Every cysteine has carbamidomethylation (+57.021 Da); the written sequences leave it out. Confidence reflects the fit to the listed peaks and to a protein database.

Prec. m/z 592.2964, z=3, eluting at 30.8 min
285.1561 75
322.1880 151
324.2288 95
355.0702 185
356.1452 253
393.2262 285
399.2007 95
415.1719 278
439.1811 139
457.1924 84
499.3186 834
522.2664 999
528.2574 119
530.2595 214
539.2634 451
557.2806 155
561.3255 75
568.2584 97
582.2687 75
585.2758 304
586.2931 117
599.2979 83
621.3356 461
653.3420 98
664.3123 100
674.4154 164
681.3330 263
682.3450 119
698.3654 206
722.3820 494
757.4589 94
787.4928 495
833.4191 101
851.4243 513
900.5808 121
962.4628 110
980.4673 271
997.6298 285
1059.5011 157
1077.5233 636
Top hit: AVNNWLPEETVEAFR - 0.99
Modified residues: none; Chemical formula: C80H119N21O25; Cleavages seen: 11 of 14
Assignments: 322.1880 -> y2 +FR, 393.2262 -> y3 +A, 522.2664 -> y4 +E, 621.3356 -> y5 +V, 722.3820 -> y6 +T, 851.4243 -> y7 +E, 980.4673 -> y8 +E, 1077.5233 -> y9 +P, 539.2634 -> y9 2+, 285.1561 -> b3 +AVN, 399.2007 -> b4 +N, 585.2758 -> b5 +W, 698.3654 -> b6 +L, 833.4191 -> y7-H2O, 962.4628 -> y8-H2O, 1059.5011 -> y9-H2O, 530.2595 -> y9-H2O 2+, 568.2584 -> b5-NH3, 681.3330 -> b6-NH3, 557.2806 -> a5, 586.2931 -> precursor-H2O 3+, 356.1452 -> int PEE, 415.1719 -> int NNW, 457.1924 -> int PEET, 528.2574 -> int NNWL

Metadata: Sampled organism(s): Myxococcus xanthus. The sample: material: cells; treatment: biotin 100 µM and cephalexin 35 µg/ml; time: 4 h; medium: 1% CTT liquid medium; extract: streptavidin enrichment of biotinylated proteins, on-bead tryptic digest. For digestion, trypsin was used. Setup: Orbitrap Exploris 480, HCD.